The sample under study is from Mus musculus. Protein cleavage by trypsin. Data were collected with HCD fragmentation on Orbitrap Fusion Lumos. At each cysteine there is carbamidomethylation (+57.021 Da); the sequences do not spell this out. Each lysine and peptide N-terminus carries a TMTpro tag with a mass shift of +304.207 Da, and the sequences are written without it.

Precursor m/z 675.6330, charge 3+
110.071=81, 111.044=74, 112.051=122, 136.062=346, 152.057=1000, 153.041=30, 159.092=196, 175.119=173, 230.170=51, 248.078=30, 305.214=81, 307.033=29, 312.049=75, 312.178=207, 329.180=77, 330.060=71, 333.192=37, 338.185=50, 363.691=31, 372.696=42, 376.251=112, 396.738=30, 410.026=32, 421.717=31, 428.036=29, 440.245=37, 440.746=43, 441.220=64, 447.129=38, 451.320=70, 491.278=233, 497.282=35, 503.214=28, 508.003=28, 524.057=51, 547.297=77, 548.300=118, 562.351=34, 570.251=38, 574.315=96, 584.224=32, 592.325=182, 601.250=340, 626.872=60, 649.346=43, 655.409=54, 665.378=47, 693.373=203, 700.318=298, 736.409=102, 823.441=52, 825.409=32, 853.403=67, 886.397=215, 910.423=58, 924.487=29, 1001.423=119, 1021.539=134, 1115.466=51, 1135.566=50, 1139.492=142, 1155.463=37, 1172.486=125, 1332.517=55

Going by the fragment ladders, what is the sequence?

Precursor: m/z 675.6330; charge: 3+; neutral mass: 2023.877 Da.

From a start of water plus a proton (19.018), the y ions read from the C-terminal end:
y1 175.119: +156.101 = R
y2 312.178: +137.059 = H
y3 441.220: +129.042 = E
y4 601.250: +160.030 = C(+57.02)
y5 700.318: +99.068 = V
y6 886.397: +186.079 = W
y7 1001.423: +115.026 = D
y8 1115.466: +114.043 = N
y9 1172.486: +57.020 = G
y10 1332.517: +160.031 = C(+57.02)
MH+ exceeds the last y ion by 692.37, corresponding to a stretch that the mass alone does not identify

With a proton (1.007) as the starting point, the b ladder from the N-terminus reads:
b1 376.251: +375.244 = A with the terminal +304.21
b2 491.278: +115.027 = D
b3 592.325: +101.047 = T
b4 693.373: +101.048 = T
b5 853.403: +160.030 = C(+57.02)
b6 910.423: +57.020 = G
b8 1139.492: +229.069 = possibly D + N (order not shown)

The matched sequence, ADTTCGNDWVCEHR, has a theoretical mass of 2023.880 Da.

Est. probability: 99%
Assignments:
  110.071 imm H
  159.092 imm W
  175.119 y(1)
  305.214 tag ion
  312.178 y(2)
  376.251 b(1)
  441.220 y(3)
  447.129 internal CGND
  491.278 b(2)
  574.315 b(3)-H2O
  584.224 y(4)-NH3
  592.325 b(3)
  601.250 y(4)
  665.378 a(4)
  693.373 b(4)
  700.318 y(5)
  825.409 a(5)
  853.403 b(5)
  886.397 y(6)
  910.423 b(6)
  1001.423 y(7)
  1115.466 y(8)
  1139.492 b(8)
  1155.463 y(9)-NH3
  1172.486 y(9)
  1332.517 y(10)